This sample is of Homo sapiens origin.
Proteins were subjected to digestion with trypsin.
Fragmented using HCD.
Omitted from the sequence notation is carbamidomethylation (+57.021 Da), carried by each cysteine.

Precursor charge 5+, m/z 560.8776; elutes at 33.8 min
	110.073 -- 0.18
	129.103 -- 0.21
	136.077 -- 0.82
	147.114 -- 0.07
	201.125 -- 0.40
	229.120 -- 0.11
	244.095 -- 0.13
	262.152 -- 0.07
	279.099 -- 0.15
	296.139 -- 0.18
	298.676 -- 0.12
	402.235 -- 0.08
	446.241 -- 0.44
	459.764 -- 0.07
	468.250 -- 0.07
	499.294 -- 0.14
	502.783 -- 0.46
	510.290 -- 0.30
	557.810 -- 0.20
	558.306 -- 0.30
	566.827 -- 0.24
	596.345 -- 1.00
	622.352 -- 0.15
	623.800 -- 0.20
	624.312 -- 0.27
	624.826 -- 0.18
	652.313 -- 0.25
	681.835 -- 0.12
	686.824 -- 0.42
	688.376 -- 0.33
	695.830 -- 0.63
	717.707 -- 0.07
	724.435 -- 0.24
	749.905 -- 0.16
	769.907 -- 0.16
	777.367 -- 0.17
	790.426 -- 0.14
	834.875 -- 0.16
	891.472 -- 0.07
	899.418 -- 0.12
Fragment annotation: imm H (110.073), y1-H2O (129.103), imm Y (136.077), y1 (147.114), int SL (201.125), int DL (229.120), int DQ (244.095), int YD (279.099), int TGH (296.139), y6(2+) (298.676), y4 (402.235), y9(2+) (446.241), y5 (499.294), y10(2+) (502.783), y11-H2O(2+) (557.810), y11-NH3(2+) (558.306), y6 (596.345), b11(2+) (623.800), b12(2+) (652.313), b13-H2O(2+) (686.824), b13(2+) (695.830), b14(2+) (777.367), y8 (790.426), b15(2+) (834.875), y9 (891.472)
ID: KESLSDSRDLDGSYDQLTGHPPGPTK
Conf.: highly likely
Chemical formula: C118H186N34O45
Theoretical neutral mass: 2799.3311 Da
Share of listed intensity explained: 73%
Organism: Homo sapiens